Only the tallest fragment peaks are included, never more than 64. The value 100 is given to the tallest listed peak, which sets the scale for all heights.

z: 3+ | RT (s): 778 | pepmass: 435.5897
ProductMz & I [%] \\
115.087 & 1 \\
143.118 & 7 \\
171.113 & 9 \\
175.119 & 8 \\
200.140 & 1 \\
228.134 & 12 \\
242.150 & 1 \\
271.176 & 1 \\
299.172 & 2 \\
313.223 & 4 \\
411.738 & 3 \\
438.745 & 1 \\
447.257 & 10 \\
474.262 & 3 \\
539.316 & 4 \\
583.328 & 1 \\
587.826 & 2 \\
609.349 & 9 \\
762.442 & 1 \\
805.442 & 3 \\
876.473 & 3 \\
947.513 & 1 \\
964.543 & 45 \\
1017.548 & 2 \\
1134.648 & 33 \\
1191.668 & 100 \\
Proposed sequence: LGGLAAGRPHSLR
Match confidence: 99%
Molecular formula: C56H97N21O15 | Calculated mass: 1303.7473 Da | Share of listed intensity explained: 97% | Bond coverage: 8 of 12 | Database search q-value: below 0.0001 | Protein match: Uncharacterized protein (SMACR_07974, A0A8S8ZUF5) | Protein's organism: Sordaria macrospora | Residues whose order the peaks leave open: G7-R8, P9-L12
Matched peaks:
a2 143.12
b2 171.11
y1 175.12
a3 200.14
b3 228.13
int(GLA) 242.15
y2-NH3 271.18
int(GGLA) 299.17
y7++ 411.74
y8-NH3++ 438.75
y8++ 447.26
y9-NH3++ 474.26
y10++ 539.32
y12-NH3++ 587.83
y5 609.35
y7-NH3 805.44
y8-NH3 876.47
y9-NH3 947.51
y9 964.54
y11 1134.65
y12 1191.67

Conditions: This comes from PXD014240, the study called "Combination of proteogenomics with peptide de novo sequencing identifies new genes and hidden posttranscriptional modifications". The sample material stems from Sordaria macrospora. The sample: strain: R19027 (wild type); genotype: wild type; genome: PRJNA391581; material: mycelium; time: 7 days; medium: BMM liquid medium; method: trypsin digestion, pH 8. Proteins were digested with trypsin.